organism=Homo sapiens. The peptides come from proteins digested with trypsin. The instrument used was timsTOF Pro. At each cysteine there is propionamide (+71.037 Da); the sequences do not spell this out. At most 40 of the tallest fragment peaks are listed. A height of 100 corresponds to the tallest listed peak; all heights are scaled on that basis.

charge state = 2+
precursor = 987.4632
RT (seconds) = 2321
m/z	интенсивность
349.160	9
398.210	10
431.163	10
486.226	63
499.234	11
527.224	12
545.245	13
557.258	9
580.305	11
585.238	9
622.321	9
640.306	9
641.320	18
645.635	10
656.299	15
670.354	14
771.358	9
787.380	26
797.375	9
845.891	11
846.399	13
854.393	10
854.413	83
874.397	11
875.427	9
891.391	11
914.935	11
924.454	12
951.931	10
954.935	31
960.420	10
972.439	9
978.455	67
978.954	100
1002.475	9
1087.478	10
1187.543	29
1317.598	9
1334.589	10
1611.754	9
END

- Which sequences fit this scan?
  1. EHPYLFSQCQAIHCR 99%

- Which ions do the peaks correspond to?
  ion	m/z
y2	349.160
y3	486.226
a4	499.234
b4	527.224
b5	640.306
y5	670.354
b6	787.380
y12-NH3^2	797.375
y13-NH3^2	845.891
y13-NH3^2+i	846.399
y13^2	854.413
b7	874.397
b14-H2O^2	891.391
y7	972.439
precursor-H2O^2	978.455
precursor-NH3^2	978.954
b8	1002.475
y9	1187.543
y10-NH3	1317.598
y10	1334.589

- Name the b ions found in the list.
  b4, b5, b6, b7 and b8.

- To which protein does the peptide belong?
  Leukotriene A-4 hydrolase (LTA4H, P09960), residues 128 to 142.